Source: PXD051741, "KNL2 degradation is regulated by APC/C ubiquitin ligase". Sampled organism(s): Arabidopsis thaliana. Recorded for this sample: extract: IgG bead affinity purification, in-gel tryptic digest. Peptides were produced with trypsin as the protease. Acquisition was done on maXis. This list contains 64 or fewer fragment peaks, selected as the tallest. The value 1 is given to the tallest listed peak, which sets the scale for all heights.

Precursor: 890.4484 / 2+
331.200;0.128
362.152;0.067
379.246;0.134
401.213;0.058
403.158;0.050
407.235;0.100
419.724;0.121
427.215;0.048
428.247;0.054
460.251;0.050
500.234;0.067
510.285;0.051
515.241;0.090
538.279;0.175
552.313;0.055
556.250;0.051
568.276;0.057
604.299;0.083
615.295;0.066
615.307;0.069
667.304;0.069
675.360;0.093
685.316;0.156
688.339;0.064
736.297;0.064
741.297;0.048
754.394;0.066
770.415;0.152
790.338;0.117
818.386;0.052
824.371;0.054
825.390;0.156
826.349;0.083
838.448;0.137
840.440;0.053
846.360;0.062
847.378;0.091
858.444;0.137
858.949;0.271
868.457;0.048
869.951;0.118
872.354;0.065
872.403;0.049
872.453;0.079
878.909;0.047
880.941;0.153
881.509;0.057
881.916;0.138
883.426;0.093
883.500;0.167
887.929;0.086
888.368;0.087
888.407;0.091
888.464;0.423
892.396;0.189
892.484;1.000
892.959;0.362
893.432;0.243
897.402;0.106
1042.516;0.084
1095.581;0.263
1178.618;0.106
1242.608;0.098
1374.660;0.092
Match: VVAHMM[Oxidation]PDLPNVGVER - good
Modifications: oxidation on M6; Monoisotopic mass: 1778.8808 Da; Matched intensity: 26%; Cleavages seen: 6 of 15; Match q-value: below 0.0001; Order not fixed by the main ion series: V1-H4, P7-D8, P10-V12, G13-R16
Fragment ions:
  379.25 a(4)
  407.24 b(4)
  460.25 y(4)
  510.29 a(5)
  538.28 b(5)
  667.30 b(6)-H2O
  685.32 b(6)
  770.42 y(7)
  858.44 p-CH4SO^2
  858.95 p-CH4SO^2 iso1
  883.50 y(8)
  897.40 b(8)
  1095.58 y(10)
  1178.62 y(11)-CH4SO
  1242.61 y(11)